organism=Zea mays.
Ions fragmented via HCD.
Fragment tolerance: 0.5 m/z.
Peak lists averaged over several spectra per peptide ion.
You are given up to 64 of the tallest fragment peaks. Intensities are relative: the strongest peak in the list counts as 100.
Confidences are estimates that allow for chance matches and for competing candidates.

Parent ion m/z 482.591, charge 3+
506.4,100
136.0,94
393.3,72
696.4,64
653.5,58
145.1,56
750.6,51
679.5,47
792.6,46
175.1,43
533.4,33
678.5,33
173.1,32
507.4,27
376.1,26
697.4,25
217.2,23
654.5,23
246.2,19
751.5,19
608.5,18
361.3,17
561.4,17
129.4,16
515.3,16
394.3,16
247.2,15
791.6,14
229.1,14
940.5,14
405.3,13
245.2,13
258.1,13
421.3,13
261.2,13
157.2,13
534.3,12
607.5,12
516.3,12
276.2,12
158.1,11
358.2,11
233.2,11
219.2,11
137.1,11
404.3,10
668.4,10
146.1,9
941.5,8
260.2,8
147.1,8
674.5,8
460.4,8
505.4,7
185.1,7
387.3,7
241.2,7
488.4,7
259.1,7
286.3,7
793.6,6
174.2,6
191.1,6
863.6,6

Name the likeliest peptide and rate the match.
1. KFQEYPFLFAR, probability 99%

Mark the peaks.
175.1 is y1 +R; 246.2 is y2 +A; 393.3 is y3 +F; 506.4 is y4 +L; 653.5 is y5 +F; 750.6 is y6 +P; 376.1 is y6^2+; 276.2 is b2 +KF; 404.3 is b3 +Q; 533.4 is b4 +E; 696.4 is b5 +Y; 940.5 is b7 +PF; 157.2 is y1-H2O; 488.4 is y4-H2O; 387.3 is b3-NH3; 515.3 is b4-H2O; 505.4 is a4; 136.0 is immonium Y; 394.3 is y3 M+1; 507.4 is y4 M+1; 534.3 is b4 M+1; 654.5 is y5 M+1; 697.4 is b5 M+1; 751.5 is y6 M+1; 941.5 is b7 M+1

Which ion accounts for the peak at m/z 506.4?
The ion y4 accounts for m/z 506.4: the last 4 residues (LFAR), charge 1+.

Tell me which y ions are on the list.
y1, y2, y3, y4, y5 and y6.

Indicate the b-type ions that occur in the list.
b2, b3, b4, b5 and b7.